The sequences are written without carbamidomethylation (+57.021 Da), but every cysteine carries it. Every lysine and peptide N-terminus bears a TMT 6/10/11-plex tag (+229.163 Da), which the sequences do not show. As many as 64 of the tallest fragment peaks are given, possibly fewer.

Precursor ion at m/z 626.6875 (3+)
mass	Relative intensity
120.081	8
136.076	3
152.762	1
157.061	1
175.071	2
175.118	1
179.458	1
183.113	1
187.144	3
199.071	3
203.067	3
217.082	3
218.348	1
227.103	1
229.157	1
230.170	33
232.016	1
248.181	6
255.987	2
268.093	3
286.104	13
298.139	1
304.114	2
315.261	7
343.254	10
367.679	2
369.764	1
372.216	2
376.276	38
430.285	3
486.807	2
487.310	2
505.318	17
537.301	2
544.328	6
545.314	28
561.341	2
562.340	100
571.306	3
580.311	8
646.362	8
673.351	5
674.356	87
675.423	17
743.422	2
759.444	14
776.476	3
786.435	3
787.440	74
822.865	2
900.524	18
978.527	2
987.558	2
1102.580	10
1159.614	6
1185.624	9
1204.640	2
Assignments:
376.276 y1
505.318 y2
562.340 y3
675.423 y4
776.476 y5
978.527 y7
343.254 b1
430.285 b2
545.314 b3
674.356 b4
787.440 b5
900.524 b6
987.558 b7
1102.580 b8
487.310 y2-H2O
544.328 y3-H2O
759.444 y5-NH3
537.301 y8-H2O^2
1185.624 b9-H2O
315.261 a1
646.362 a4
175.071 int. SD-CO
199.071 int. DT-H2O
203.067 int. SD
217.082 int. DT
286.104 int. SDT-H2O
304.114 int. SDT
230.170 cleaved tag
Proposed peptides:
#1 ISDEILSDTIGEK	secure
Molecular formula: C76[13C]8H142N16[15N]2O29
Monoisotopic mass: 1877.0399 Da
Precursor mass error: +0.4 ppm
Intensity explained: 87%
Protein match: Transmembrane protein 184C (TMEM184C, Q9NVA4)
Location: 416-428

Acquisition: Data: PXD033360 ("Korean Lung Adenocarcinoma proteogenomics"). Source organism: Homo sapiens. Sample details: material: lung tissue; clinical group: never-smoker lung adenocarcinoma without EGFR or ALK alteration; extract: tryptic peptides, high-pH reversed-phase fraction, global proteome; fraction: 6. The digestion used trypsin. Acquisition: HCD on Q Exactive.